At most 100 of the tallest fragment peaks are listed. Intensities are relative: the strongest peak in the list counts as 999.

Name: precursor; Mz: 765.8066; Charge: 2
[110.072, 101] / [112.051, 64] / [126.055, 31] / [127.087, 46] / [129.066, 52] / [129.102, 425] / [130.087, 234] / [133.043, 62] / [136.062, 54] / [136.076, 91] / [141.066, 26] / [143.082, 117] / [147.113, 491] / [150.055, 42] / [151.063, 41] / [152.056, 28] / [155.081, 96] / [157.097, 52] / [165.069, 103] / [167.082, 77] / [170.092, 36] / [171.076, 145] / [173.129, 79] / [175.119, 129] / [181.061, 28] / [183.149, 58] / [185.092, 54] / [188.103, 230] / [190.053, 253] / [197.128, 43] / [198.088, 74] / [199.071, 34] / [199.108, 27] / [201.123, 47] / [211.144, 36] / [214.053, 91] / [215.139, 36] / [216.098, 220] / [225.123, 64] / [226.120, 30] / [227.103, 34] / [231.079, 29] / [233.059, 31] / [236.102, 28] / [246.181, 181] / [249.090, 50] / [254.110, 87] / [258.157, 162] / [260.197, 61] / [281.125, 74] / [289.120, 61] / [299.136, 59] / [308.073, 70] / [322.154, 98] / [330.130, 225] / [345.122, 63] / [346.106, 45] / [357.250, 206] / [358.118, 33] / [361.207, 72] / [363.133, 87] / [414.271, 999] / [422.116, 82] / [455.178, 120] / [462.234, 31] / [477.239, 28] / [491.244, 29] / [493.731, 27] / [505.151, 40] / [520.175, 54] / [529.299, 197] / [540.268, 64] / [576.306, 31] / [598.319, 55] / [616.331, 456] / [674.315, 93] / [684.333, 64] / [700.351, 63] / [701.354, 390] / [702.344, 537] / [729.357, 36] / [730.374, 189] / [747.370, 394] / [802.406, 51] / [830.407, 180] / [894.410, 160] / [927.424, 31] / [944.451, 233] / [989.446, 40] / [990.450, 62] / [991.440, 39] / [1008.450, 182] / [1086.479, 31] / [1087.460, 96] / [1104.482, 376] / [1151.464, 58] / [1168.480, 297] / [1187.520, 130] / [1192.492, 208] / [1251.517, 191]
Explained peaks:
ion	m/z
y_1-H2O+	129.10
y_1-NH3+	130.09
imm C(cam)	133.04
y_1+	147.11
a_2+	188.10
b_2-H2O+	198.09
b_2-NH3+	199.07
b_2+	216.10
y_2+	260.20
b_3-CH4SO+	299.14
b_3-H2O+	345.12
b_3-NH3+	346.11
y_3+	357.25
b_3+	363.13
y_4+	414.27
internal M[+15.9949]C[+57.0215]N	422.12
b_4-H2O+	505.15
y_5+	529.30
y_6-H2O+	598.32
y_6+	616.33
y_7-H2O+	729.36
y_7+	747.37
y_8-CH4SO+	830.41
y_8+	894.41
y_9-CH4SO+	944.45
y_9+	1008.45
y_10-CH4SO+	1104.48
y_10-NH3+	1151.46
y_10+	1168.48
y_11-CH4SO+	1251.52
Hits:
#1 NTM[+15.9949]C[+57.0215]NM[+15.9949]MSDGPLK (near certain)
Mods: oxidation on M3, carbamidomethylation on C4 and oxidation on M6
Elemental formula: C58H99N17O23S4
Theoretical neutral mass: 1529.5983 Da
Share of listed intensity explained: 52%
Measured neutral mass: 1529.599 Da

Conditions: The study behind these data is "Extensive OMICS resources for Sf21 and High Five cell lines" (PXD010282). The study's record names Spodoptera frugiperda and Trichoplusia ni. Sample conditions: strain: Sf21; material: cells; extract: tryptic peptides, high pH reversed-phase prefractionated; method: MaxQuant Andromeda peak list, HCD FTMS. Enzyme used for proteolysis: trypsin. These are deconvoluted peaks, so an ion of higher charge, the precursor included, can appear at its 1+ m/z.